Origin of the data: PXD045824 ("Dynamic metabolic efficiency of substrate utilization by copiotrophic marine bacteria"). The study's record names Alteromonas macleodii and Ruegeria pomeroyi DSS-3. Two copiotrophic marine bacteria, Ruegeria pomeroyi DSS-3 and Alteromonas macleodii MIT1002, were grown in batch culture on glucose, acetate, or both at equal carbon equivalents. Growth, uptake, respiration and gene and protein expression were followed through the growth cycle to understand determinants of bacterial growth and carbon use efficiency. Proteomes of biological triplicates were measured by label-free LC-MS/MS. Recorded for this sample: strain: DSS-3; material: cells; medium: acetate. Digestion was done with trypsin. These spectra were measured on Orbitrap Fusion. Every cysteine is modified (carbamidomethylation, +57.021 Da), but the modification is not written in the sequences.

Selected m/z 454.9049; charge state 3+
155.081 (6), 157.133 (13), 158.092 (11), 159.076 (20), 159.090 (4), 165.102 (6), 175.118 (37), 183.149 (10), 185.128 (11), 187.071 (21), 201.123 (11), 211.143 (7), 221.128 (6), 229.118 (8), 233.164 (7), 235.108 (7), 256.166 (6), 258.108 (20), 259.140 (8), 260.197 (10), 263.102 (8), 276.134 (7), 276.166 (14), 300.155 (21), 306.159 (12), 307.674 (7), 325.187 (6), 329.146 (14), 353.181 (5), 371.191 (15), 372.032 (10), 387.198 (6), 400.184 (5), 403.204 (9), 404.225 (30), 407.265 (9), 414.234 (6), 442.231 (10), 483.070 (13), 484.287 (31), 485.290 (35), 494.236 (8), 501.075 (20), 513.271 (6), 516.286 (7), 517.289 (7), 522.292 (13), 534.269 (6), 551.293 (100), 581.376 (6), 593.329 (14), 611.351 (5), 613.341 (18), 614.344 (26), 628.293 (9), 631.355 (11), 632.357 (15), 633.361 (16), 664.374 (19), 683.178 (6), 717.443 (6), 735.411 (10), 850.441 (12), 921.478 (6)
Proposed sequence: ADLAAADAIFQTR
Estimated confidence: 99%
Modified residues: none; Mass error: -0.8 ppm; Matched intensity: 55%; Bond coverage: 11 of 12; Protein match: Bifunctional protein GlmU (glmU, Q5LPQ1); Location: 229-241; Neutral mass: 1361.693 Da
Assigned peaks: y1+ (175.118) | y2+ (276.166) | y3+ (404.225) | y4+ (551.293) | y5+ (664.374) | y6+ (735.411) | y7+ (850.441) | y8+ (921.478) | b2+ (187.071) | b3+ (300.155) | b4+ (371.191) | b5+ (442.231) | b6+ (513.271) | b7+ (628.293) | y1-NH3+ (158.092) | y2-NH3+ (259.140) | y3-NH3+ (387.198) | y4-NH3+ (534.269) | b4-H2O+ (353.181) | a2+ (159.076) | a5+ (414.234) | int(LA-CO) (157.133) | int(LA) (185.128) | int(DL-CO) (201.123) | int(DL) (229.118) | int(LAA) (256.166) | int(AAD) (258.108) | int(FQ) (276.134) | int(AAAD) (329.146)